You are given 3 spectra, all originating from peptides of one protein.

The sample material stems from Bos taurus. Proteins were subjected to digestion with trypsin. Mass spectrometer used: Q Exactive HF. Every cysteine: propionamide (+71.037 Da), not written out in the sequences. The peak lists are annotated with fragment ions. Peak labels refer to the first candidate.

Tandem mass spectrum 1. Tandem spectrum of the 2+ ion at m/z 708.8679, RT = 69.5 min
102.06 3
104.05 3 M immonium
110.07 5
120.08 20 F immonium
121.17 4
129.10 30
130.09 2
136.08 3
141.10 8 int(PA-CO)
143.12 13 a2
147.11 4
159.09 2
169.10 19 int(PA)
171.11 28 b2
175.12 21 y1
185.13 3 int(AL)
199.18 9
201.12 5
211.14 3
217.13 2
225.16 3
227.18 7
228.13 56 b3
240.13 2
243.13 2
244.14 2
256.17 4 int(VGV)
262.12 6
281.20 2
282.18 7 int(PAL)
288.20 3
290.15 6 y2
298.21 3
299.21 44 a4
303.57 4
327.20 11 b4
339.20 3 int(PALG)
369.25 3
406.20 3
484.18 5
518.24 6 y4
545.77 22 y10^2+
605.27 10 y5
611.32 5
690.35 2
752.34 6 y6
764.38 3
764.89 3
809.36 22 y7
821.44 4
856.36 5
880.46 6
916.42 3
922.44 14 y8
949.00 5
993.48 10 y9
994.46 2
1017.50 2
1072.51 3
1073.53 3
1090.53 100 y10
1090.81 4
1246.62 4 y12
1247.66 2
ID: AVGVPALGFSPMN[+0.9840]R, confident, 99%

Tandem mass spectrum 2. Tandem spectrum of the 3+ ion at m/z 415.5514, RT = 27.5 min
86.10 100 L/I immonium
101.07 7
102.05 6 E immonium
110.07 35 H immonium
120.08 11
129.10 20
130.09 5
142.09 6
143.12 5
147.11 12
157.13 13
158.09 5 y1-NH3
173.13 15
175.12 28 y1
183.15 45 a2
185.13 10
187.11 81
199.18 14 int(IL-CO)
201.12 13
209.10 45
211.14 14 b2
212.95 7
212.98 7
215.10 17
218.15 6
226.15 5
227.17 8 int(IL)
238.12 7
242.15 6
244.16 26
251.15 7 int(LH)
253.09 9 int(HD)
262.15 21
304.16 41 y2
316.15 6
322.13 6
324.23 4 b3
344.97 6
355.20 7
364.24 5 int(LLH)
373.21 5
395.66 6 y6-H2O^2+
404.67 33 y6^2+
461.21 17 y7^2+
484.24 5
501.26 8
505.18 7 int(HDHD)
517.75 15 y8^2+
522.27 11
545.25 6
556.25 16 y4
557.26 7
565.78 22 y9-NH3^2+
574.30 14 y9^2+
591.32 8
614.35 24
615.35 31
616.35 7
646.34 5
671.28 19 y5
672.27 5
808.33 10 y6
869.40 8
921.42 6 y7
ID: PILLHDHDER, confident, 99%

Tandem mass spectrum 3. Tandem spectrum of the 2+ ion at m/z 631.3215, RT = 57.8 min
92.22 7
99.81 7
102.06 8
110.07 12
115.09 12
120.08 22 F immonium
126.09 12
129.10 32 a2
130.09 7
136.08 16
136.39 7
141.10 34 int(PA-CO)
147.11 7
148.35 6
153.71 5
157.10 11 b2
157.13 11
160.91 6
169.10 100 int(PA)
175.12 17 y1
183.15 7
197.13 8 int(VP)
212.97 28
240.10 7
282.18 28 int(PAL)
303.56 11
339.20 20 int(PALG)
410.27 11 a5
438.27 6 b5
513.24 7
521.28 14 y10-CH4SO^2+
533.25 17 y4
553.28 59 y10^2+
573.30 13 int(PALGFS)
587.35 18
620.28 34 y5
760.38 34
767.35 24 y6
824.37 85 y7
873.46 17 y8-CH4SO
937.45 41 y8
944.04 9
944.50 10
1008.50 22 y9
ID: GVPALGFSPM[+15.9949]NR, fairly confident, 95%

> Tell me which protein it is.
N-acyl-aliphatic-L-amino acid amidohydrolase (ACY1, F1MR63).

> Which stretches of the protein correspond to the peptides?
AVGVPALGFSPMNR (371-384), GVPALGFSPMNR (373-384), PILLHDHDER (386-395).

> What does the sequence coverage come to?
24 of 425 residues; coverage 6%.